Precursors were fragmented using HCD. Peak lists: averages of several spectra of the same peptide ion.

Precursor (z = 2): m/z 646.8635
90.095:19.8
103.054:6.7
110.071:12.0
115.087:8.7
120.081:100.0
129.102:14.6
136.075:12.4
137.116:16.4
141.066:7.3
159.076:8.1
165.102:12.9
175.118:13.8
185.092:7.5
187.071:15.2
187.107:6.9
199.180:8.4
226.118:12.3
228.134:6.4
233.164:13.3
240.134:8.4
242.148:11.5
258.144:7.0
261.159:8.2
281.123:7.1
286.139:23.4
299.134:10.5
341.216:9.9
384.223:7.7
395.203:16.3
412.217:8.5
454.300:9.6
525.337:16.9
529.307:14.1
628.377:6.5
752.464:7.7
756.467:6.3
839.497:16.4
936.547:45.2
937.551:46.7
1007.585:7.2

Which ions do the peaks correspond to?
159.076: a2, 187.071: b2, 242.148: y2, 258.144: a3, 281.123: int. PSN-H2O, 286.139: b3, 299.134: int. PSN, 341.216: y3, 412.217: int. PSNL, 454.300: y4, 525.337: y5, 752.464: y7, 839.497: y8, 936.547: y9, 937.551: y9 isotope, 1007.585: y10

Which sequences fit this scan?
ADVAPSNLAIVGR[Label:13C(6)15N(4)] 0.99